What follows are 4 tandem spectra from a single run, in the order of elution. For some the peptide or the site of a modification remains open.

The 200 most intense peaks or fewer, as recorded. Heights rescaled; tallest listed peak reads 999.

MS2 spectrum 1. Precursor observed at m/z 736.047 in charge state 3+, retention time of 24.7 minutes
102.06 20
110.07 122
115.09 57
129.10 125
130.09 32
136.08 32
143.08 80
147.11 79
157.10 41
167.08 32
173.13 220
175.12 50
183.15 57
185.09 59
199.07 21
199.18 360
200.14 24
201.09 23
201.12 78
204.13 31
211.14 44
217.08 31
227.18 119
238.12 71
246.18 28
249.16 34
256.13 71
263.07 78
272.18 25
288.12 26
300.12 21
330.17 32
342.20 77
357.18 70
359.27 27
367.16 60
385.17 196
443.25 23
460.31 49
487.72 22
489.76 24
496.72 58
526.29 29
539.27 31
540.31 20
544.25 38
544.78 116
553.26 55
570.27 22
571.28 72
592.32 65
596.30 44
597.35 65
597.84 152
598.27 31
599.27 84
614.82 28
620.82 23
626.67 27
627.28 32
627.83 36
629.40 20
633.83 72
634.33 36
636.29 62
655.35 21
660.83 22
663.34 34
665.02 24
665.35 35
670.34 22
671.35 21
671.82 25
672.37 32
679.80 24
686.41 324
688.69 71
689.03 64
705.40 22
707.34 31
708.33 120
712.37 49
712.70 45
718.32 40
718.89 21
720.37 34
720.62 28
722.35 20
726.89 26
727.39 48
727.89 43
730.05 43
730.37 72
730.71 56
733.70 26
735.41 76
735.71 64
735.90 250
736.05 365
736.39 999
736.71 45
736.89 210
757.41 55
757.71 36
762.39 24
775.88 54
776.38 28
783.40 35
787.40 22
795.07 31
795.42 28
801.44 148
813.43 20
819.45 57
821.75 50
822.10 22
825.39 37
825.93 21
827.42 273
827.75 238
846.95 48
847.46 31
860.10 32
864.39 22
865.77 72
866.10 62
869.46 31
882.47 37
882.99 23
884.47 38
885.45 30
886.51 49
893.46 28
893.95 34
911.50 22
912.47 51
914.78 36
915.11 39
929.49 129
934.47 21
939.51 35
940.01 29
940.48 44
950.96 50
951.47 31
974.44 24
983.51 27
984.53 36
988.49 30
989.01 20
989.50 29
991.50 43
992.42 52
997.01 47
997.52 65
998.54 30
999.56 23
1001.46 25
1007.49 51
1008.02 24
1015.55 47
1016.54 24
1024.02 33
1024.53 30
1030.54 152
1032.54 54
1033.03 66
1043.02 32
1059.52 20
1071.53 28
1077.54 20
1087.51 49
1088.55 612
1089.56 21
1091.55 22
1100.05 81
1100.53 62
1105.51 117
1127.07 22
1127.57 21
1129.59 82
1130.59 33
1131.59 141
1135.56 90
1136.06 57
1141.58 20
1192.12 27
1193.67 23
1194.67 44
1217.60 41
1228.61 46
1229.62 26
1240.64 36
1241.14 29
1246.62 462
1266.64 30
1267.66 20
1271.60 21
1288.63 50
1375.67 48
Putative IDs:
  AAADNAKNALHNEEQELIVR	very likely
Chemical formula: C92H152N30O33; Theoretical neutral mass: 2205.1138 Da; Matched intensity: 14%; Protein match: UPF0147 protein MMP1188 (MMP1188, Q6LY05); Neutral mass: 2205.119 Da; Order not shown by the fragments: K7-L10, E14-Q15, E16-V19
Ions assigned: {"110.07": "immonium H", "1129.59": "y9", "143.08": "b2", "633.83": "y10^2", "730.37": "precursor-NH3^3", "688.69": "y18^3", "997.52": "y8-H2O", "689.03": "y18^3+i", "115.09": "a2", "730.71": "precursor-NH3^3+i", "1032.54": "y18^2", "1007.49": "b19-H2O^2", "175.12": "y1", "712.37": "y19^3", "886.51": "y7", "846.95": "y14^2", "997.01": "y17^2", "1015.55": "y8", "712.70": "y19^3+i", "596.30": "b12^2", "940.48": "b10", "730.05": "precursor-H2O^3", "882.47": "y15^2", "634.33": "y10^2+i", "939.51": "y16^2", "1130.59": "y9+i", "1024.02": "y18-NH3^2", "869.46": "y7-NH3", "539.27": "b11^2", "847.46": "y14^2+i", "1266.64": "y10", "988.49": "y17-NH3^2", "940.01": "y16^2+i", "1016.54": "y8+i", "660.83": "b13^2", "629.40": "y5", "102.06": "immonium E", "1077.54": "b11", "1059.52": "b11-H2O"}
Probable second peptide in the scan: LIDTTQDPETLVK (2+, m/z 736.90): y1 147.11, b2 227.18, y2 246.18, b3 342.20, b4 443.25, y4 460.31, y6 686.41, y7 801.44, y8 929.49, y9 1030.54, y10 1131.59, y11 1246.62

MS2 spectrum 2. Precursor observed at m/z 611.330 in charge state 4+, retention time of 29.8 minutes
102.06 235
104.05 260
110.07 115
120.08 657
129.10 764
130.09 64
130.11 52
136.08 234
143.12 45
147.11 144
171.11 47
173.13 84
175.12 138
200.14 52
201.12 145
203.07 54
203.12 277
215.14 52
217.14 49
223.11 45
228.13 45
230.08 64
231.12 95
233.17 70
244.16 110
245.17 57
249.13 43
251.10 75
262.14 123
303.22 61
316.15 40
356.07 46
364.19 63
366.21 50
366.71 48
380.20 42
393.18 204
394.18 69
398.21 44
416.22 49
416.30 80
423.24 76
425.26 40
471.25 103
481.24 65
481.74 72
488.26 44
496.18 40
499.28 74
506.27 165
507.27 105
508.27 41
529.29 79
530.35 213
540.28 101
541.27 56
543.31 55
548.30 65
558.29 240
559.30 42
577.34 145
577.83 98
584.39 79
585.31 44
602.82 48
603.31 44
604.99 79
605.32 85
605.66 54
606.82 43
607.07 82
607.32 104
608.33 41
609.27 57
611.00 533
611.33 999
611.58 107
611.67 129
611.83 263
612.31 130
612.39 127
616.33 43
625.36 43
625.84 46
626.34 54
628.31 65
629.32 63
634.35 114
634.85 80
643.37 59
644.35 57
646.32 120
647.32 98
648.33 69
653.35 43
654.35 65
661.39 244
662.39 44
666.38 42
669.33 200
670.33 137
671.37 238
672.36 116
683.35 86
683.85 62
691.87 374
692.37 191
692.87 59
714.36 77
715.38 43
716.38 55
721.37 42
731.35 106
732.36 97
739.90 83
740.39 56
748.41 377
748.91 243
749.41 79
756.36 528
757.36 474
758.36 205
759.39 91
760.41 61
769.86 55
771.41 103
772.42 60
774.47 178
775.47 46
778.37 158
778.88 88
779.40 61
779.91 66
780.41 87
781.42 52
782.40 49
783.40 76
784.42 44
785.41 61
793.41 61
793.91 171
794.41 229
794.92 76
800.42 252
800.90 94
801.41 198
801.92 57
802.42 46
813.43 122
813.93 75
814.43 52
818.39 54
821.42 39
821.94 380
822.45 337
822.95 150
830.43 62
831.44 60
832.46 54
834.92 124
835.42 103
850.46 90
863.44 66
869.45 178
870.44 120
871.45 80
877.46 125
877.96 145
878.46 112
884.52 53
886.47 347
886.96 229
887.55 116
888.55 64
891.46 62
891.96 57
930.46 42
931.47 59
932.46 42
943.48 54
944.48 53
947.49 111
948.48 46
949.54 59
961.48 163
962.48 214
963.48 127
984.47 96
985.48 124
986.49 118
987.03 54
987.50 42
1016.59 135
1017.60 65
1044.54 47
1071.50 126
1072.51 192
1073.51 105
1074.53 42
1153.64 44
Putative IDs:
  KINDSIEFIDNHEILMNIKR	toss-up
  KLNDSIEFIDNHEILMNIKR	toss-up
I/L variants: identical fragment masses.
Neutral mass: 2441.291 Da
Ions assigned for the leading candidate: {"611.33": "precursor^4", "120.08": "immonium F", "821.94": "y13^2", "748.41": "y12^2", "691.87": "y11^2", "886.47": "y14^2", "822.45": "y13^2+i", "611.83": "precursor^4+2i", "104.05": "immonium M", "800.42": "b7", "661.39": "y5", "748.91": "y12^2+i", "558.29": "b5", "671.37": "b6", "102.06": "immonium E", "886.96": "y14^2+i", "530.35": "y4", "801.41": "b7+i", "692.37": "y11^2+i", "774.47": "y6", "778.37": "b13^2", "822.95": "y13^2+2i", "577.34": "y9^2", "877.96": "y14-H2O^2+i", "201.12": "int(SI)", "175.12": "y1", "1016.59": "y8", "877.46": "y14-H2O^2", "834.92": "b14^2", "813.43": "y13-NH3^2", "887.55": "y7", "110.07": "immonium H", "634.35": "y10^2", "878.46": "y14-H2O^2+2i", "947.49": "b8", "611.58": "precursor^4+i", "607.32": "precursor-NH3^4+i", "835.42": "b14^2+i", "471.25": "b4", "540.28": "b5-H2O", "577.83": "y9^2+i", "778.88": "b13^2+i", "683.35": "y11-NH3^2", "173.13": "int(SI-CO)", "739.90": "y12-NH3^2", "607.07": "precursor-NH3^4", "634.85": "y10^2+i", "416.30": "y3", "749.41": "y12^2+2i", "423.24": "y10^3", "783.40": "b7-NH3", "813.93": "y13-NH3^2+i", "499.28": "y12^3", "548.30": "y13^3", "654.35": "b6-NH3", "230.08": "int(ND)", "888.55": "y7+i", "891.46": "b15^2", "683.85": "y11-NH3^2+i", "303.22": "y2", "772.42": "a7", "692.87": "y11^2+2i", "644.35": "y5-NH3", "891.96": "b15^2+i", "541.27": "b5-NH3", "769.86": "b13-NH3^2", "626.34": "y10-NH3^2+i", "203.07": "int(DS)", "814.43": "y13-NH3^2+2i", "200.14": "y3-NH3^2", "782.40": "b7-H2O", "775.47": "y6+i", "948.48": "b8+i", "625.84": "y10-NH3^2", "802.42": "b7+2i", "228.13": "int(IN)", "662.39": "y5+i", "1153.64": "y9", "653.35": "b6-H2O", "606.82": "precursor-H2O^4", "380.20": "int(HEI)", "559.30": "b5+i", "930.46": "b8-NH3", "316.15": "int(DSI)"}
Probable second peptide in the scan: MVKEGTISDISYIMDK (3+, m/z 610.64): y1 147.11, b2 231.12, y2 262.14, y3 393.18, b4 488.26, y4 506.27, b6 646.32, y5 669.33, y6 756.36, y7 869.45, y8 984.47, y9 1071.50

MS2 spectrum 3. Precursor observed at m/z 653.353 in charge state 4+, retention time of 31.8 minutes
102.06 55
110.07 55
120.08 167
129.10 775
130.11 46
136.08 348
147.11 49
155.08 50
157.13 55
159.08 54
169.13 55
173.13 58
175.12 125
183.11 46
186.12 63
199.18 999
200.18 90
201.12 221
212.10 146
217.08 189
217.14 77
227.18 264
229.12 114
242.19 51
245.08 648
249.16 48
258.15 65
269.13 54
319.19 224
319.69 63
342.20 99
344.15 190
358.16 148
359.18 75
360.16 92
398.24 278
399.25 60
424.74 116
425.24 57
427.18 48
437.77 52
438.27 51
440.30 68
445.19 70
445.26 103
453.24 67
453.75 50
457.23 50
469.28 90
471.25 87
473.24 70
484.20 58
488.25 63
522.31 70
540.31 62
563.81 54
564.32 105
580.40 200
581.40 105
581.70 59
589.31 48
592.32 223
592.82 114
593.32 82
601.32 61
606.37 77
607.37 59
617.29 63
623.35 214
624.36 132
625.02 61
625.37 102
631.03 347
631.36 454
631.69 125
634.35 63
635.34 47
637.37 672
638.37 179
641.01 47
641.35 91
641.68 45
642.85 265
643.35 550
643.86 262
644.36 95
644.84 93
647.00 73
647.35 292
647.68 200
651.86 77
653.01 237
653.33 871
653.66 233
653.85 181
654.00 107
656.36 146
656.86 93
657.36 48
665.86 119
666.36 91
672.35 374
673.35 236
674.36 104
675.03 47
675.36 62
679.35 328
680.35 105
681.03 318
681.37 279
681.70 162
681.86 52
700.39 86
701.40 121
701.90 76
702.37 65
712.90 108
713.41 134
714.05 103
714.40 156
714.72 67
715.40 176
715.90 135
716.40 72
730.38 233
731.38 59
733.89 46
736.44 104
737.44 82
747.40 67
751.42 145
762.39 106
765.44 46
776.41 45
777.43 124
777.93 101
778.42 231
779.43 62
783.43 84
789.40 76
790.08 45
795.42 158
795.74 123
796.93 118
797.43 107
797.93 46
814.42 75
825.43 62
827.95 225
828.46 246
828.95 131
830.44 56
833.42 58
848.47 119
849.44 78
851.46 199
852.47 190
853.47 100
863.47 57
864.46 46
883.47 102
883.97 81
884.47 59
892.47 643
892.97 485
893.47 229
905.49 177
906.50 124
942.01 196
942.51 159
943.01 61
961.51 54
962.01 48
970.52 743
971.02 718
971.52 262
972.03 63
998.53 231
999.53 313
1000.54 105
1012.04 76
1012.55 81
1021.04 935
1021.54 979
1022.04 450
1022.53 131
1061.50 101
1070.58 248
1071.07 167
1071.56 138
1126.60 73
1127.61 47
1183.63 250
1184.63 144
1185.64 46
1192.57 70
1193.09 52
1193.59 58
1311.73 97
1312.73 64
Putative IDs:
  IIDEVTGVETEIKGGYKVSFGNVR	near certain
Chemical formula: C116H188N30O38; Theoretical neutral mass: 2609.3701 Da; Matched intensity: 50%; Protein match: DNA-directed RNA polymerase (rpoB2, Q6LXJ0); Neutral mass: 2609.383 Da; Order not shown by the fragments: G15-K17, F20-V23
Ions assigned: {"199.18": "a2", "1021.54": "y19^2+i", "1021.04": "y19^2", "970.52": "y18^2", "971.02": "y18^2+i", "245.08": "int(DE)", "892.47": "y16^2", "892.97": "y16^2+i", "1022.04": "y19^2+2i", "136.08": "immonium Y", "679.35": "y6", "681.03": "y19^3", "647.35": "y18^3", "681.37": "y19^3+i", "227.18": "b2", "971.52": "y18^2+2i", "1183.63": "y11", "1070.58": "y20^2", "828.46": "y15^2+i", "778.42": "y7", "893.47": "y16^2+2i", "827.95": "y15^2", "592.32": "y5", "201.12": "int(VT)", "647.68": "y18^3+i", "942.01": "y17^2", "344.15": "int(DEV)", "217.08": "int(DE-CO)", "120.08": "immonium F", "681.70": "y19^3+2i", "942.51": "y17^2+i", "795.42": "y22^3", "714.40": "b13^2", "358.16": "int(IDE)", "656.36": "y12^2", "1184.63": "y11+i", "713.41": "y13^2+i", "828.95": "y15^2+2i", "175.12": "y1", "777.43": "y14^2", "229.12": "int(ID)", "712.90": "y13^2", "680.35": "y6+i", "714.05": "y20^3", "883.47": "y16-H2O^2", "777.93": "y14^2+i", "342.20": "b3", "1311.73": "y12", "656.86": "y12^2+i", "200.18": "a2+i", "471.25": "b4", "1012.55": "y19-H2O^2+i", "883.97": "y16-H2O^2+i", "1012.04": "y19-H2O^2", "1126.60": "y10", "445.19": "int(DEVT)", "453.24": "b4-H2O", "258.15": "int(VTG)", "1312.73": "y12+i", "972.03": "y18^2+3i", "186.12": "int(KG)", "779.43": "y7+i", "943.01": "y17^2+2i", "884.47": "y16-H2O^2+2i", "173.13": "int(VT-CO)", "102.06": "immonium E", "159.08": "int(TG)", "961.51": "y18-H2O^2", "242.19": "int(IK)", "457.23": "int(IDEV)", "962.01": "y18-H2O^2+i", "657.36": "y12^2+2i", "1127.61": "y10+i", "733.89": "b14-H2O^2", "183.11": "int(VT-H2O)"}
Probable second peptide in the scan: KMVEEIKPDFIVYIGPNPAAPGPK (4+, m/z 653.36): y1 147.11, y4 398.24, y5 469.28, y6 540.31, y7 637.37, b6 730.38, y9 848.47, y10 905.49

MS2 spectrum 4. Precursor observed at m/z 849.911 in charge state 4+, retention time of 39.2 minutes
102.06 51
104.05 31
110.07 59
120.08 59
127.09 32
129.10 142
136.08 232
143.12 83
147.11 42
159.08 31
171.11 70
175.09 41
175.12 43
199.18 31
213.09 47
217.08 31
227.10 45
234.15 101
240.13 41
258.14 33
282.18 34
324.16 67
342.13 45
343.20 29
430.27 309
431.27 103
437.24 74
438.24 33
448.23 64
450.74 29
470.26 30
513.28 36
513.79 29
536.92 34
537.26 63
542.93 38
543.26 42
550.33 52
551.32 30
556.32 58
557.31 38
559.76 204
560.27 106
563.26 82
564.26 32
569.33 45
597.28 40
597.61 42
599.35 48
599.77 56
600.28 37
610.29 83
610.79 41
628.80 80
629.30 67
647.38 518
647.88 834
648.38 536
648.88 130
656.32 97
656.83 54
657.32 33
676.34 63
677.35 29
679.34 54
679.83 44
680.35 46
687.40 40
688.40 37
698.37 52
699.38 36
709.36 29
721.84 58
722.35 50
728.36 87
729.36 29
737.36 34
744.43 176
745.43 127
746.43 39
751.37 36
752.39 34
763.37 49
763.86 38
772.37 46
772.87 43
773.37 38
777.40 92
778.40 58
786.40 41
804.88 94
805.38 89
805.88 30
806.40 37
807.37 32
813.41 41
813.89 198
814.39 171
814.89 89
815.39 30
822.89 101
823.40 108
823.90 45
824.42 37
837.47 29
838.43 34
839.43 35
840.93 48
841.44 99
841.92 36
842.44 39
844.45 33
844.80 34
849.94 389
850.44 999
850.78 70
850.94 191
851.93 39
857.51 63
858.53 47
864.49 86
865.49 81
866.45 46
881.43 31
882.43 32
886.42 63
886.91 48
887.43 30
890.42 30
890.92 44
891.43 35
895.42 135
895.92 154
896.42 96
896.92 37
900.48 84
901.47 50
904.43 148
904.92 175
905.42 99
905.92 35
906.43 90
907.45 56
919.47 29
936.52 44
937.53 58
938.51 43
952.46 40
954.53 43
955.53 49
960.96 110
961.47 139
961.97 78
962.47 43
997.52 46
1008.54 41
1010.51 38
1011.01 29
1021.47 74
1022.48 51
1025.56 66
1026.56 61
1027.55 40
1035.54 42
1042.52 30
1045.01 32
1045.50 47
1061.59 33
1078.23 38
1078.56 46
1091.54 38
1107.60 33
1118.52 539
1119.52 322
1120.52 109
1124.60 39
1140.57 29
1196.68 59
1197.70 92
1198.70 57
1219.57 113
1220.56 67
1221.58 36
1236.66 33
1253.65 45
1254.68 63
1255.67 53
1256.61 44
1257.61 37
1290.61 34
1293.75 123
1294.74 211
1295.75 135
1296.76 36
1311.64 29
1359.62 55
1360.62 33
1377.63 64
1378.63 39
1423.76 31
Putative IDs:
  AMAQDKHSISEIMTTYIVSATPDETIDMAAR	near certain
Chemical formula: C143H234N38O51S3; Theoretical neutral mass: 3395.6047 Da; Matched intensity: 32%; Protein match: CBS domain-containing protein (MMP1359, Q6LXJ1); Neutral mass: 3395.615 Da; Order not shown by the fragments: A1-E11, D23-E24, M28-A30
Ions assigned: {"1118.52": "y10", "1119.52": "y10+i", "136.08": "immonium Y", "559.76": "y10^2", "813.89": "b15-H2O^2", "814.39": "b15-H2O^2+i", "895.92": "b16-H2O^2+i", "904.43": "b16^2", "961.47": "b17^2+i", "895.42": "b16-H2O^2", "1219.57": "y11", "960.96": "b17^2", "1120.52": "y10+2i", "560.27": "y10^2+i", "822.89": "b15^2", "656.32": "b12^2", "896.42": "b16-H2O^2+2i", "777.40": "y7", "814.89": "b15-H2O^2+2i", "610.29": "y11^2", "563.26": "y5", "961.97": "b17^2+2i", "1021.47": "y9", "1377.63": "y13", "448.23": "y4", "676.34": "y6", "110.07": "immonium H", "721.84": "b13^2", "778.40": "y7+i", "599.77": "b11^2", "1359.62": "y13-H2O", "656.83": "b12^2+i", "1022.48": "y9+i", "102.06": "immonium E", "722.35": "b13^2+i", "763.37": "b14-H2O^2", "1045.50": "b19-NH3^2", "772.37": "b14^2", "342.13": "int(PDE)", "175.12": "y1", "962.47": "b17^2+3i", "772.87": "b14^2+i", "610.79": "y11^2+i", "175.09": "a2", "786.40": "y15-H2O^2", "952.46": "b17-NH3^2", "1378.63": "y13+i", "1010.51": "b18^2", "1091.54": "y20-NH3^2", "773.37": "b14^2+2i", "896.92": "b16-H2O^2+3i", "600.28": "b11^2+i", "1290.61": "y12", "657.32": "b12^2+2i", "1360.62": "y13-H2O+i", "564.26": "y5+i", "1045.01": "b19-H2O^2", "104.05": "immonium M", "815.39": "b15-H2O^2+3i", "677.35": "y6+i", "1311.64": "b12", "1011.01": "b18^2+i"}
Probable second peptide in the scan: AVSALNPTSIAVEPPELIGSGIPVSK (3+, m/z 849.48): y1 147.11, b2 171.11, y2 234.15, b3 258.14, y4 430.27, y8 744.43, b9 841.44, y9 857.51, b10 954.53, b11 1025.56, y13 1293.75

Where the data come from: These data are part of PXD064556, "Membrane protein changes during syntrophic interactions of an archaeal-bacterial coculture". Species listed for the study: Nitratidesulfovibrio vulgaris str. Hildenborough and Methanococcus maripaludis S2. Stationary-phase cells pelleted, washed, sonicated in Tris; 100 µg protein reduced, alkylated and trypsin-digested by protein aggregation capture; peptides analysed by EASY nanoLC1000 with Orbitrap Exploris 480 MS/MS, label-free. Sample conditions: treatment: monoculture; material: whole cells; medium: CCMA medium, anaerobic, 37 °C; time: stationary phase. Protease: trypsin. Mass spectrometer Orbitrap Exploris 480, fragmentation HCD.